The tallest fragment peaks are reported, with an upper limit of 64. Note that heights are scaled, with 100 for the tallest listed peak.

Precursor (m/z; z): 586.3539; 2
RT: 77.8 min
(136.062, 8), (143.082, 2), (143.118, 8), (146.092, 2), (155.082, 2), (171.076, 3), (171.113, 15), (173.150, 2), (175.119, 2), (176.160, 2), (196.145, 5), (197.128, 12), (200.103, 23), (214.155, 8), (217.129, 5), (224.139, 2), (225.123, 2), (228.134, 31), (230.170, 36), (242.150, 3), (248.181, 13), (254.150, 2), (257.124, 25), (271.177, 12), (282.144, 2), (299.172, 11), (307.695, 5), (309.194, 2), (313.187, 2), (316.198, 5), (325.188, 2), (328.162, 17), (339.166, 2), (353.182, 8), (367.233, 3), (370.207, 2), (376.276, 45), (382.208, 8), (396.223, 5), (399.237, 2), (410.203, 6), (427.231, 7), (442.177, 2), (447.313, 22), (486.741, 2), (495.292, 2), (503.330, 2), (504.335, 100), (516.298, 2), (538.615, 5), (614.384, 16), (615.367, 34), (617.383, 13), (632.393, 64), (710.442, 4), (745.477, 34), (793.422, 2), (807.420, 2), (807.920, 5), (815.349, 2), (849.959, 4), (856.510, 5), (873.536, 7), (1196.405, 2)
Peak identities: y1 376.276 | y2 447.313 | y3 504.335 | y4 632.393 | y5 745.477 | y6 873.536 | b2 171.113 | b3 228.134 | b4 299.172 | b5 427.231 | y4-H2O 614.384 | y4-NH3 615.367 | y6-NH3 856.510 | b5-NH3 410.203 | a2 143.118 | a4 271.177 | a5 399.237 | internal AQ 200.103 | internal QI-CO 214.155 | internal QI 242.150 | internal GAQ 257.124 | internal AQI 313.187 | internal AGAQ 328.162 | internal QIQ 370.207 | tag ion 230.170
Possible peptides:
#1 VAGAQIQGAK(tmt) (99%)
Modifications: a TMT 6/10/11-plex tag on K10
Theoretical neutral mass: 1170.6924 Da
Intensity explained: 78%
Bond coverage: 8 of 9
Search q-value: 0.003
Taxon: Homo sapiens
Observed mass: 1170.693 Da
Stretches of unproven order: V1-A2

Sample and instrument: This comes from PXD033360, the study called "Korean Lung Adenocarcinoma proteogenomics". The sample was sourced from Homo sapiens. Digested with trypsin. Data were collected with HCD fragmentation on Q Exactive.